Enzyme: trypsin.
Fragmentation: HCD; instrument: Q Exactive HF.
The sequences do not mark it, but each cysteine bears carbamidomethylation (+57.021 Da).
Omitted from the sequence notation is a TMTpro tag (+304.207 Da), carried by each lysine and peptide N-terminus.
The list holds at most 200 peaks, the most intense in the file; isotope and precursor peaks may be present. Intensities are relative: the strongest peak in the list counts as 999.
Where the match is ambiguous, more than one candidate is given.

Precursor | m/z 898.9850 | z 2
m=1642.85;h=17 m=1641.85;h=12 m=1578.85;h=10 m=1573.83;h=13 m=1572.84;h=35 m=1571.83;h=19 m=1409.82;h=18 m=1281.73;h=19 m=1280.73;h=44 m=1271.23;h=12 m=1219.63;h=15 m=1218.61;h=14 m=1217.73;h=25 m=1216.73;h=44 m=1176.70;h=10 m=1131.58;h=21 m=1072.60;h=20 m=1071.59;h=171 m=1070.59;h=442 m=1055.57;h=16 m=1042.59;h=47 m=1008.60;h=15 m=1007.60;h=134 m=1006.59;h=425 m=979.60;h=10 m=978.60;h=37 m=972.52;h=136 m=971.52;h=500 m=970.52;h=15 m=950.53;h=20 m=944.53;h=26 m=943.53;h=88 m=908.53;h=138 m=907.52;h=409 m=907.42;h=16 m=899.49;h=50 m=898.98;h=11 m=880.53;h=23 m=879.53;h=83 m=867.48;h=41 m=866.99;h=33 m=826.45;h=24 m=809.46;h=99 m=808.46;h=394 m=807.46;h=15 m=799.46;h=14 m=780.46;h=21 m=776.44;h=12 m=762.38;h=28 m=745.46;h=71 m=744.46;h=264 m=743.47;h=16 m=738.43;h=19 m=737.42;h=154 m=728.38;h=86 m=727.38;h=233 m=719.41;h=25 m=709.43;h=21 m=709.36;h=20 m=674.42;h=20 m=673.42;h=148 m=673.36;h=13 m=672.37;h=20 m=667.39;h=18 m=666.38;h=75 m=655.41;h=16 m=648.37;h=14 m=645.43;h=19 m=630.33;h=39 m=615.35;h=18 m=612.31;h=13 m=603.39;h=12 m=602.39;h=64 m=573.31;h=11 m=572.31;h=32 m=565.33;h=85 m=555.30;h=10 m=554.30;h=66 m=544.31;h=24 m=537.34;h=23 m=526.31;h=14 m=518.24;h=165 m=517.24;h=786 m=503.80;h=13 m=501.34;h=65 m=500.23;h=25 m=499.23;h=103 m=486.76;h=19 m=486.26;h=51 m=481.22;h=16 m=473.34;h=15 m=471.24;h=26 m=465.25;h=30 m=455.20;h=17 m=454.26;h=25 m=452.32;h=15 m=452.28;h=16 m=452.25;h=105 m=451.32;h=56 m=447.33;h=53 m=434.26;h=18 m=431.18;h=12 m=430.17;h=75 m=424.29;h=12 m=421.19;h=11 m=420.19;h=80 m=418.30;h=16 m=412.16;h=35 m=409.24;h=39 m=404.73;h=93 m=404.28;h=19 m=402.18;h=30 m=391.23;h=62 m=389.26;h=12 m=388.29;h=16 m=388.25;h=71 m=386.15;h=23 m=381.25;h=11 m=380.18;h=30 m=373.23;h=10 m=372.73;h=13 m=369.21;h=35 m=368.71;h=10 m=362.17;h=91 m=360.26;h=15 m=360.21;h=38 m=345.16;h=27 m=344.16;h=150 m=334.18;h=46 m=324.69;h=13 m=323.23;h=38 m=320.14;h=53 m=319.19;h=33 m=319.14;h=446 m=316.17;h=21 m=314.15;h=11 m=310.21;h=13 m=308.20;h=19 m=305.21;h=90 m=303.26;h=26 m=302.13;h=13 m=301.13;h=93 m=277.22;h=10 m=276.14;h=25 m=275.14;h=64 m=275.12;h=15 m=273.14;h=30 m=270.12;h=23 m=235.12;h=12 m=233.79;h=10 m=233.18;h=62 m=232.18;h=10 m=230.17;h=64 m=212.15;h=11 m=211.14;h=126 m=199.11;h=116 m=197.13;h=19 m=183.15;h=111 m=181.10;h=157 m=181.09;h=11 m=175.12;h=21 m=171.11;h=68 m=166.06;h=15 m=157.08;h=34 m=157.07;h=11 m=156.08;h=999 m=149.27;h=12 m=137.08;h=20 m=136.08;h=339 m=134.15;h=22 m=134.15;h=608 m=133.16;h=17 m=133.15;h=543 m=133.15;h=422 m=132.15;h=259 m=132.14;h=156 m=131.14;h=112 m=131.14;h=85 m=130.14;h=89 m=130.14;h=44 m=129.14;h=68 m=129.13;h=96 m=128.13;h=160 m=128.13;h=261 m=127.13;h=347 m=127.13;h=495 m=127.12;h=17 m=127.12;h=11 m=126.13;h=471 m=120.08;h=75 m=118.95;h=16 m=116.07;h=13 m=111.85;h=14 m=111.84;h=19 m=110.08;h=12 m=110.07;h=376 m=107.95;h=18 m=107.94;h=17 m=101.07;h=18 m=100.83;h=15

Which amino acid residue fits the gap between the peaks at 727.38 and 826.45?
A gap of 99.07 fits valine (V), residue mass 99.07.

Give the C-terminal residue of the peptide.
H = histidine.

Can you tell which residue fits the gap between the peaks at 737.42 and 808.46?
Subtraction gives 71.04, which matches the residue mass of alanine (A) (71.04).

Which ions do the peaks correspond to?
156.08: y1 +H
319.14: y2 +Y
420.19: y3 +T
517.24: y4 +P
630.33: y5 +L
727.38: y6 +P
826.45: y7 +V
1131.58: y10 +AAY
452.25: b1 +M(ox)
565.33: b2 +I
666.38: b3 +T
737.42: b4 +A
808.46: b5 +A
971.52: b6 +Y
1070.59: b7 +V
1280.73: b9 +PL
301.13: y2-H2O
402.18: y3-H2O
499.23: y4-H2O
612.31: y5-H2O
709.36: y6-H2O
501.34: b2-CH4SO
602.39: b3-CH4SO
648.37: b3-H2O
673.42: b4-CH4SO
719.41: b4-H2O
744.46: b5-CH4SO
907.52: b6-CH4SO
1006.59: b7-CH4SO
1216.73: b9-CH4SO
537.34: a2
709.43: a4
780.46: a5
943.53: a6
1042.59: a7
866.99: precursor-CH4SO²⁺
171.11: PT-CO internal
181.10: PT-H2O internal
183.15: PL-CO internal
197.13: VP internal
199.11: PT internal
211.14: PL internal
308.20: PLP internal
310.21: VPL internal
334.18: AYV internal
344.16: PTY-H2O internal
362.17: PTY internal
409.24: PLPT internal
572.31: PLPTY internal
110.07: imm. H
136.08: imm. Y
305.21: whole tag
126.13: reporter
127.12: reporter
127.13: reporter
127.13: reporter
128.13: reporter
128.13: reporter
129.13: reporter
129.14: reporter
130.14: reporter
130.14: reporter
131.14: reporter
131.14: reporter
132.14: reporter
132.15: reporter
133.15: reporter
133.15: reporter
133.16: reporter
134.15: reporter
134.15: reporter
137.08: imm. Y 13C
157.08: y1 13C
212.15: PL internal 13C
302.13: y2-H2O 13C
320.14: y2 13C
345.16: PTY-H2O internal 13C
421.19: y3 13C
500.23: y4-H2O 13C
518.24: y4 13C
573.31: PLPTY internal 13C
603.39: b3-CH4SO 13C
667.39: b3 13C
674.42: b4-CH4SO 13C
728.38: y6 13C
738.43: b4 13C
745.46: b5-CH4SO 13C
809.46: b5 13C
867.48: precursor-CH4SO²⁺ 13C
908.53: b6-CH4SO 13C
944.53: a6 13C
972.52: b6 13C
1007.60: b7-CH4SO 13C
1008.60: b7-CH4SO 13C2
1071.59: b7 13C
1072.60: b7 13C2
1217.73: b9-CH4SO 13C
1281.73: b9 13C

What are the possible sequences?
M(ox)ITAAYVPLPTYH
ID confidence: 0.99

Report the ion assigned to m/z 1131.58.
m/z 1131.58 is labelled y10, which refers to the last 10 residues (AAYVPLPTYH), charge 1+.

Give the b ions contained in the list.
b1, b2, b3, b4, b5, b6, b7 and b9.